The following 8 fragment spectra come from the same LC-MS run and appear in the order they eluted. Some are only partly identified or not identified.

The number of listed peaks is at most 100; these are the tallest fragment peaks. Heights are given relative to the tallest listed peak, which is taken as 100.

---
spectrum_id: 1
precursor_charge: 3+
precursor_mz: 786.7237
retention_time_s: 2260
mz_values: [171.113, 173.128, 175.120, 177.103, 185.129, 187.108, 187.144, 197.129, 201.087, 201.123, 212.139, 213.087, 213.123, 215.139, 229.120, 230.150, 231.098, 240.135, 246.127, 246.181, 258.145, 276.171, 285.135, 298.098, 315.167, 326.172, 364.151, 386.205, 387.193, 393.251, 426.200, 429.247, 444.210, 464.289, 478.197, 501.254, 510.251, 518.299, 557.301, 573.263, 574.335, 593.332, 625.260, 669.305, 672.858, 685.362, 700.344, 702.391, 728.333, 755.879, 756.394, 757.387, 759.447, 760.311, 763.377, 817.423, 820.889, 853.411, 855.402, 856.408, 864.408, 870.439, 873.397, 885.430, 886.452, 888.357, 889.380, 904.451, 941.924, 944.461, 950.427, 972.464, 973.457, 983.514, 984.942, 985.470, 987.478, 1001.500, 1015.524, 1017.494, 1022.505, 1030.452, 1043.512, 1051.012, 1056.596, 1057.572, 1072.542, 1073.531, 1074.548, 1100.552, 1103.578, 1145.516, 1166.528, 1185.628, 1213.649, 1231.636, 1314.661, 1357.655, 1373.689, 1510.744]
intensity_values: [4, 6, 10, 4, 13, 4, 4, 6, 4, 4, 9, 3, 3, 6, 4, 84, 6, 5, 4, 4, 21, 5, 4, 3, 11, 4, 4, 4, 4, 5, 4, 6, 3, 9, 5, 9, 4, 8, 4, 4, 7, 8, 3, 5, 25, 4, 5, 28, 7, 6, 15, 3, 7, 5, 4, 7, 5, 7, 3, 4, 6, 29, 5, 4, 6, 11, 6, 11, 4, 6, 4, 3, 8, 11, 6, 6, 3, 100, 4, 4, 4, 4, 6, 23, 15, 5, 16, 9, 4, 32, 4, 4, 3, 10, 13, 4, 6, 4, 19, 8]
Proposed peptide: (cam)-SIGASVEFHC(cam)IVPSDQGTQLR
Conf.: likely, 65%
Other candidates: n/a
Ions assigned: internal IG = 171.113, y1 = 175.120, internal SV = 187.108, internal VP = 197.129, internal VE-CO = 201.123, internal VE = 229.120, a2 = 230.150, b2-H2O = 240.135, b2 = 258.145, internal FH = 285.135, internal HC(cam) = 298.098, b3 = 315.167, b4 = 386.205, y8-NH3++ = 444.210, y9++ = 501.254, internal HC(cam)IV = 510.251, y5-NH3 = 557.301, b10++ = 573.263, y5 = 574.335, y6-NH3 = 685.362, y6 = 702.391, y13++ = 755.879, y7 = 817.423, y14-NH3++ = 820.889, y15-NH3++ = 885.430, y8-H2O = 886.452, y8 = 904.451, b9 = 985.470, y9 = 1001.500, y18++ = 1022.505, y19++ = 1051.012, b10 = 1145.516, y11 = 1213.649, b12 = 1357.655, y12 = 1373.689, y13 = 1510.744

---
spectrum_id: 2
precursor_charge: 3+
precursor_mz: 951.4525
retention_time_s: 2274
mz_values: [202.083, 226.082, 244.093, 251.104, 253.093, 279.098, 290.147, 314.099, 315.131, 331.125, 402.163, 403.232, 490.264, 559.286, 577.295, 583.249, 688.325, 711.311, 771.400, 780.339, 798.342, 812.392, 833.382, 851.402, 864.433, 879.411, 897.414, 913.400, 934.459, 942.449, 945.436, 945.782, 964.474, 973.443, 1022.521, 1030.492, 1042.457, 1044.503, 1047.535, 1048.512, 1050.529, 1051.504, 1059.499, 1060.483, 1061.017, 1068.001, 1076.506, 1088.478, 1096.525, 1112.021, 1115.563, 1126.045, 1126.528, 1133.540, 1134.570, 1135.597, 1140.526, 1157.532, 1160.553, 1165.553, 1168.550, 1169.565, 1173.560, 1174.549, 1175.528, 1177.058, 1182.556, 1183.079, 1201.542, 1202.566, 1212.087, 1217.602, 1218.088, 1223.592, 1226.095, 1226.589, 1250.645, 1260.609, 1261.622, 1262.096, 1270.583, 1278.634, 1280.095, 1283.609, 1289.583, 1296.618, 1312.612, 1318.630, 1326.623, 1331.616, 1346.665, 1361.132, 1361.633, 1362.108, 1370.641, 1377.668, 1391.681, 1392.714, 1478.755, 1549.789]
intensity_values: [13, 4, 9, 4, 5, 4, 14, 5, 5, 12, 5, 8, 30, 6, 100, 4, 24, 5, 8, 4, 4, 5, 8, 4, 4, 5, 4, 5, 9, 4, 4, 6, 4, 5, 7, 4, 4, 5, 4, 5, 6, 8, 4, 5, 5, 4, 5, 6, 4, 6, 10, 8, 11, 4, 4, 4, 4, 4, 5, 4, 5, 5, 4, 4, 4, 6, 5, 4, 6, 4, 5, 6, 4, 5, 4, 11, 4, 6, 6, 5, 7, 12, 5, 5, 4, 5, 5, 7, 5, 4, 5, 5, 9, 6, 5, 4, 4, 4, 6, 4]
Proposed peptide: KALDYVQDHSSGVSNEASLYQ(-nh3)SSIDR
Conf.: possible, 40%
Other candidates: n/a
Ions assigned: y2 = 290.147, internal NEA = 315.131, internal SNE = 331.125, internal SNEA = 402.163, y3 = 403.232, y4 = 490.264, y5-H2O = 559.286, y5 = 577.295, y6 = 688.325, y7-H2O = 833.382, y7 = 851.402, prec-H2O+++ = 945.436, prec-NH3+++ = 945.782, y8 = 964.474, y9 = 1051.504, b10-NH3 = 1140.526, b11-H2O = 1226.589, b12-H2O = 1283.609

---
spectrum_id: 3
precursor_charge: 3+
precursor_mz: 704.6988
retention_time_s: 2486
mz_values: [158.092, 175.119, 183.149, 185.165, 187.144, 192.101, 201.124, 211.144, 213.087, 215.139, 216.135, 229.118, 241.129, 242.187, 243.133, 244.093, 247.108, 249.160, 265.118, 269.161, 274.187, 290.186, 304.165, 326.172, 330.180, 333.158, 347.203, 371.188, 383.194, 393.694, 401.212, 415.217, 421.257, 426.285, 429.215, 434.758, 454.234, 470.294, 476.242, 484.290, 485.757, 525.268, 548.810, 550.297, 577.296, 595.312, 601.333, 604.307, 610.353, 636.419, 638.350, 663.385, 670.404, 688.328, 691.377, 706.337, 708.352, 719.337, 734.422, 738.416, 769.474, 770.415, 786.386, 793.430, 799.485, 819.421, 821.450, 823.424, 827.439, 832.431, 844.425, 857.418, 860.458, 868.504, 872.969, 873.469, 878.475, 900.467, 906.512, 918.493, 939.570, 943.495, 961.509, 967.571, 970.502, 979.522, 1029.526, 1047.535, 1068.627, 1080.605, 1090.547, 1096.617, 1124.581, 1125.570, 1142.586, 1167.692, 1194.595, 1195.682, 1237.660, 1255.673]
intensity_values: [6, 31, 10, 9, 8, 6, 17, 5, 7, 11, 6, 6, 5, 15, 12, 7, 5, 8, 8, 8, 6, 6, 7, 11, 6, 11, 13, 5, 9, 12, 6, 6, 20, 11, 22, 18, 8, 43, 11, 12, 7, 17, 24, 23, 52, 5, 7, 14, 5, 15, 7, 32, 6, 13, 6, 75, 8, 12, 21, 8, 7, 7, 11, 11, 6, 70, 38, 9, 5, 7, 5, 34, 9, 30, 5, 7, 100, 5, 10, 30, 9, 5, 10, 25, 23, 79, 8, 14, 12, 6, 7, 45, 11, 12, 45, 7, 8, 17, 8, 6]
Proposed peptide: (cam)-M(ox)KPLDGAALYTGSALEFVR
Conf.: possible, 55%
Other candidates: M(ox)K(cam)PLDGAALYTGSALEFVR (unlikely, 10%); (cam)-MKP(ox)LDGAALYTGSALEFVR (unlikely, 5%)
The doubt is over which residue is modified.
Ions assigned, taking the likeliest candidate: y1-NH3 = 158.092, y1 = 175.119, internal DGA = 244.093, b2-CH4SO = 269.161, y2 = 274.187, internal PLD = 326.172, b2 = 333.158, internal PLDG = 383.194, b7++ = 393.694, y3 = 421.257, b8++ = 429.215, internal PLDGA = 454.234, b9++ = 485.757, internal PLDGAA = 525.268, y4 = 550.297, y5 = 663.385, y6 = 734.422, b7 = 786.386, y7 = 821.450, b8 = 857.418, y8-H2O = 860.458, y8 = 878.475, b9-CH4SO = 906.512, y9-H2O = 961.509, b9 = 970.502, y9 = 979.522, y10-H2O = 1124.581, y10-NH3 = 1125.570, y10 = 1142.586, y11-H2O = 1237.660, y11 = 1255.673

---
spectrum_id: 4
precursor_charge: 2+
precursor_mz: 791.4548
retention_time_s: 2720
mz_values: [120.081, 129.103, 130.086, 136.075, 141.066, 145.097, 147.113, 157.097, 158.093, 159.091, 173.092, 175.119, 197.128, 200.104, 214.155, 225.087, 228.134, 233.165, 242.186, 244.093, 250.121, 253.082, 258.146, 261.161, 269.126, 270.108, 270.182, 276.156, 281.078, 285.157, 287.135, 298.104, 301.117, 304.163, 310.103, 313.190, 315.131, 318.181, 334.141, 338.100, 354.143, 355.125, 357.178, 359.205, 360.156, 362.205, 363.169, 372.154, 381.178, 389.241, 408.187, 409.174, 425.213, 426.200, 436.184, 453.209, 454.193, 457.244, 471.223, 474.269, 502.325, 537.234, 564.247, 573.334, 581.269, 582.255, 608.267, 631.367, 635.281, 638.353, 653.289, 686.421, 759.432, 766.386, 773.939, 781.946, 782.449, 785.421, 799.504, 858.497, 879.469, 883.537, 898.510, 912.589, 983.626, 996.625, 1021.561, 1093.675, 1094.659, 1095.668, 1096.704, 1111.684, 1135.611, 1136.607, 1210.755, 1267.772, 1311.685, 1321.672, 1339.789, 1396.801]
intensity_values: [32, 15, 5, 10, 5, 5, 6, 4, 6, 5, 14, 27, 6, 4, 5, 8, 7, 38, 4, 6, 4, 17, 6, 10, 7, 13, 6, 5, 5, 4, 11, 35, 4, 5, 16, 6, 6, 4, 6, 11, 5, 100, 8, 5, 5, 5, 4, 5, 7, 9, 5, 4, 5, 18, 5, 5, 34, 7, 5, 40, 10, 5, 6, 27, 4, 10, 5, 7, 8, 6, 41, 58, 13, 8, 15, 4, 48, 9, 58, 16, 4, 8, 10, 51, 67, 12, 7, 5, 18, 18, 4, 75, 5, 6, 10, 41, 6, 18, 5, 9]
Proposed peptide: QE(cam)GVQALILVGLER
Conf.: possible, 60%
Other candidates: n/a
Ions assigned: internal GV-CO = 129.103, internal GV = 157.097, y1-NH3 = 158.093, y1 = 175.119, internal QA = 200.104, internal VQ = 228.134, internal E(cam)G = 244.093, internal LVG = 270.182, internal GVQ = 285.157, a2 = 287.135, b2-NH3 = 298.104, y2 = 304.163, internal QAL = 313.190, b2 = 315.131, b3-H2O = 354.143, b3-NH3 = 355.125, b3 = 372.154, b4-H2O = 453.209, b4-NH3 = 454.193, y4-NH3 = 457.244, b4 = 471.223, y4 = 474.269, y5 = 573.334, b5-H2O = 581.269, b5-NH3 = 582.255, b6-NH3 = 653.289, y6 = 686.421, prec-H2O++ = 782.449, y7 = 799.504, y8 = 912.589, y9 = 983.626, y10-H2O = 1093.675, y10-NH3 = 1094.659, y10-NH3 iso1 = 1095.668, y10 = 1111.684, y11 = 1210.755, y12 = 1267.772

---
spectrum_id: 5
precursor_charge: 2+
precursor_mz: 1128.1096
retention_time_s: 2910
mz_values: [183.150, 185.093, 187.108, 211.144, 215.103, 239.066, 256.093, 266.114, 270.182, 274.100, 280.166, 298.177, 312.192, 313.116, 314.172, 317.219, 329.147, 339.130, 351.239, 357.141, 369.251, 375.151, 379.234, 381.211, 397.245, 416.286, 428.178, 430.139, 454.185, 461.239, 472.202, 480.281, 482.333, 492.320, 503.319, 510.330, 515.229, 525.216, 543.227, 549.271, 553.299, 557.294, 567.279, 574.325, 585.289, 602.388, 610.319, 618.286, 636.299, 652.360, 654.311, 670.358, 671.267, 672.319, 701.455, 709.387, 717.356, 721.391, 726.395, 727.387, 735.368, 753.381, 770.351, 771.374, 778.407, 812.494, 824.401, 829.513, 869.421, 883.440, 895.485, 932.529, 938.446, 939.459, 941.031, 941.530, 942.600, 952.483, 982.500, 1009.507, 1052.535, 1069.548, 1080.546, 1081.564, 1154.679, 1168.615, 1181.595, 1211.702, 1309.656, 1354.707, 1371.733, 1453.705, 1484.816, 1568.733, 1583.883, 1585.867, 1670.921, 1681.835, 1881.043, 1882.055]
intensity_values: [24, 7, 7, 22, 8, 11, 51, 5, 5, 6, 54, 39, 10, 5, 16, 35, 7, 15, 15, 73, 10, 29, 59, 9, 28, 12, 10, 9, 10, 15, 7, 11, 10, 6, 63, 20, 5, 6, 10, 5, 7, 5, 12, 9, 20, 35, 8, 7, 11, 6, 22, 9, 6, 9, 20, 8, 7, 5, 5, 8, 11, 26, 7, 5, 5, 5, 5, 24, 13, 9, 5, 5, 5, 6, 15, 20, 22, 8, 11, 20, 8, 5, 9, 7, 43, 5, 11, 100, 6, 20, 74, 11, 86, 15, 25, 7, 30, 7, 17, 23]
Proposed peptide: (cam)-DTTPLSVLC(cam)GPDIQVVSVGIK
Conf.: likely, 65%
Other candidates: n/a
Ions assigned: internal PL-CO = 183.150, internal SV = 187.108, internal PL = 211.144, b2-H2O = 256.093, internal VGI = 270.182, b2 = 274.100, internal PLS-H2O = 280.166, internal PLS = 298.177, internal TPL = 312.192, y3 = 317.219, b3-H2O = 357.141, b3 = 375.151, internal PLSV = 397.245, y4 = 416.286, internal C(cam)GPD = 430.139, b4 = 472.202, y5 = 503.319, internal PLSVL = 510.330, internal PDIQV = 553.299, a5 = 557.294, b5-H2O = 567.279, b5 = 585.289, y6 = 602.388, b6-H2O = 654.311, internal PLSVLC(cam) = 670.358, b6 = 672.319, y7 = 701.455, b7-H2O = 753.381, y8-NH3 = 812.494, y8 = 829.513, y18++ = 941.031, y18++ iso1 = 941.530, y9 = 942.600, y11 = 1154.679, y12 = 1211.702, y13-NH3 = 1354.707, y13 = 1371.733, y14 = 1484.816, y15 = 1583.883, y16 = 1670.921, y18 = 1881.043, y18 iso1 = 1882.055

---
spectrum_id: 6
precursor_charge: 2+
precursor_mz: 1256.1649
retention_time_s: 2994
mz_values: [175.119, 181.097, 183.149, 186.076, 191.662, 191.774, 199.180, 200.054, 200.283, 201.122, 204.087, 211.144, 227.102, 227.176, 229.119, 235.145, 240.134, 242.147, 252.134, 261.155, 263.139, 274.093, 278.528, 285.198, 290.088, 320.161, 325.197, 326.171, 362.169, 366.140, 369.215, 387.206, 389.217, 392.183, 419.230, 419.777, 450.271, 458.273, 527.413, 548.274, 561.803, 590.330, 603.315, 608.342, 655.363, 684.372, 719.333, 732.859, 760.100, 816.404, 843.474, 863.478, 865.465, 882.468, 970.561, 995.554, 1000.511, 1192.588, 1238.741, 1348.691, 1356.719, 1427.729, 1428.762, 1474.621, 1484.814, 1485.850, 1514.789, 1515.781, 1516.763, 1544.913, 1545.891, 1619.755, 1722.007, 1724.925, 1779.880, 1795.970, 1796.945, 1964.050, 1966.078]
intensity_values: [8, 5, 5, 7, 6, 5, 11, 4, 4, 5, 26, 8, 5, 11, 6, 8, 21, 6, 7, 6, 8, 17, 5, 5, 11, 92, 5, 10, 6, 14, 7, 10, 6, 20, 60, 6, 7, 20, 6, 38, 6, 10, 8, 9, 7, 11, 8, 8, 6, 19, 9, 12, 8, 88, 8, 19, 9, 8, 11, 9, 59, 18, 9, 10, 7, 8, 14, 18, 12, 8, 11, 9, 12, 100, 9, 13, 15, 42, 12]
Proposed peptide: (carb)-LYVEPAAPLSAPTYIPTPEPVSR
Conf.: probable, 90%
Other candidates: n/a
Elemental formula: C116H179N27O35; Share of listed intensity explained: 60%
Ions assigned: y1 = 175.119, internal PL-CO = 183.149, internal LS = 201.122, internal PL = 211.144, internal EP = 227.102, internal VE = 229.119, internal YV-CO = 235.145, internal PAA = 240.134, internal YV = 263.139, b2 = 320.161, internal VEP = 326.171, internal PTY = 362.169, internal APLS = 369.215, internal YVE = 392.183, b3 = 419.230, internal PAAPL = 450.271, y4 = 458.273, b4 = 548.274, y6 = 684.372, y8 = 882.468, y9 = 995.554, y12 = 1356.719, y14 = 1514.789, y14 iso1 = 1515.781, b14 = 1516.763, y16 = 1724.925, y17 = 1795.970, y19 = 1964.050

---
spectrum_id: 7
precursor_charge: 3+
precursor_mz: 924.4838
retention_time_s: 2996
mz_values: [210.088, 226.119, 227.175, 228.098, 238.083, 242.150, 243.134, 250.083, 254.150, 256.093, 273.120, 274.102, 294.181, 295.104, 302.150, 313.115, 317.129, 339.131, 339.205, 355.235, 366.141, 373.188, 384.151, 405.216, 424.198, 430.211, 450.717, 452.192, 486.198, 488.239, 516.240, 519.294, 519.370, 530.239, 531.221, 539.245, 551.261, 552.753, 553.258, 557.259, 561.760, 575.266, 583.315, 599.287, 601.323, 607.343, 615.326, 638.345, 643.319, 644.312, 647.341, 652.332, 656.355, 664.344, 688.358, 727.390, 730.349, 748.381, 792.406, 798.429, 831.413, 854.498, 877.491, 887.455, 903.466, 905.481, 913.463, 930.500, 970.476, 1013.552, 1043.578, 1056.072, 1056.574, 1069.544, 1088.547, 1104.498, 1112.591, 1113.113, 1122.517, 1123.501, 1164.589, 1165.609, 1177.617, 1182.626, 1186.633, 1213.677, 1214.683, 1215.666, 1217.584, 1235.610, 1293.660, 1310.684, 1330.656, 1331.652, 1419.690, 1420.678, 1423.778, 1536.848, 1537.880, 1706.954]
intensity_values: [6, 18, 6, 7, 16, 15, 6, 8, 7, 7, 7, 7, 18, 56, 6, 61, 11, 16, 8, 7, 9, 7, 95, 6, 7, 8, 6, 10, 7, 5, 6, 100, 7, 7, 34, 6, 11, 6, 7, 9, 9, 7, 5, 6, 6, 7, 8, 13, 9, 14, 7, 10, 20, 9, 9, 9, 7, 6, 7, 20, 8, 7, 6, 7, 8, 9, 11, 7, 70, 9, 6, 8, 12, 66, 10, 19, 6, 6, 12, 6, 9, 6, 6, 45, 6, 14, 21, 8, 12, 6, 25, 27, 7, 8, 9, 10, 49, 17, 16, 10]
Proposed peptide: no peptide assigned

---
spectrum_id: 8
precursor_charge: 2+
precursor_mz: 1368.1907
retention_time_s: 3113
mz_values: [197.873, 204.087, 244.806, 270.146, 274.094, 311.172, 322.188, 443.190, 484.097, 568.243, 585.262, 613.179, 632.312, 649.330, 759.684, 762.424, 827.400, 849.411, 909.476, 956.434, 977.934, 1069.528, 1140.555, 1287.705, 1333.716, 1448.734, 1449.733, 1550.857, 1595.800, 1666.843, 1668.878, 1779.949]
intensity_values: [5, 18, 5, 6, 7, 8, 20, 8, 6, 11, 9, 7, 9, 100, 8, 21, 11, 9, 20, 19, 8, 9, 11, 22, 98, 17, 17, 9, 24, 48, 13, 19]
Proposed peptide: AANQAELEEIAFDPS(fo)LVFIPTEFR
Conf.: unlikely, 35%
Other candidates: n/a
Ions assigned: y2 = 322.188, internal NQAE = 443.190, b6-NH3 = 568.243, b6 = 585.262, y5-NH3 = 632.312, y5 = 649.330, y6 = 762.424, b8 = 827.400, y7 = 909.476, b9 = 956.434, b10 = 1069.528, b11 = 1140.555, y11 = 1333.716, y12 = 1448.734, y12 iso1 = 1449.733, y13 = 1595.800, y14 = 1666.843, y15 = 1779.949

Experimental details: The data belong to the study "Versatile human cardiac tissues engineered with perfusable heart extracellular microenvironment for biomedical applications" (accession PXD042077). The sample comes from Sus scrofa domesticus. The sample: material: decellularized heart extracellular matrix hydrogel. Proteins were subjected to digestion with trypsin. Which instrument and fragmentation? Q Exactive HF and HCD.